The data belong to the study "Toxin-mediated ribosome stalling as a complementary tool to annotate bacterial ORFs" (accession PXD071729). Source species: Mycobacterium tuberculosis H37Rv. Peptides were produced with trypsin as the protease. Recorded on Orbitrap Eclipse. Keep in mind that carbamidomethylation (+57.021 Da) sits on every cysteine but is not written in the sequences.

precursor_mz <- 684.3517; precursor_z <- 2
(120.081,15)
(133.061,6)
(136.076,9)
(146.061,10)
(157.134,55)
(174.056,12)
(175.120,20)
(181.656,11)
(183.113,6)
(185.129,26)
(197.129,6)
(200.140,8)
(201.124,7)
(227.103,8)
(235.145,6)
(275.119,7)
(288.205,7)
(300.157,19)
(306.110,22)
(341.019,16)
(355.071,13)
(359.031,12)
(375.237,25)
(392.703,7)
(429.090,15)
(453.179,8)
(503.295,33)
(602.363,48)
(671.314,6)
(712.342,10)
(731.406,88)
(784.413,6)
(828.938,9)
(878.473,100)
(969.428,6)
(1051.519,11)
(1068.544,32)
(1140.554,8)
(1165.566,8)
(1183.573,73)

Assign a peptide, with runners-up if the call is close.
1) ALDW(kyn)FEVQSIR (probable)

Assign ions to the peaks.
  120.081 imm. F
  157.134 a2+
  175.120 y1+
  183.113 int SI-H2O
  185.129 b2+
  201.124 int SI
  288.205 y2+
  300.157 b3+
  306.110 int DW(kyn)
  375.237 y3+
  453.179 int DW(kyn)F
  503.295 y4+
  602.363 y5+
  731.406 y6+
  878.473 y7+
  1051.519 y8-NH3+
  1068.544 y8+
  1165.566 y9-H2O+
  1183.573 y9+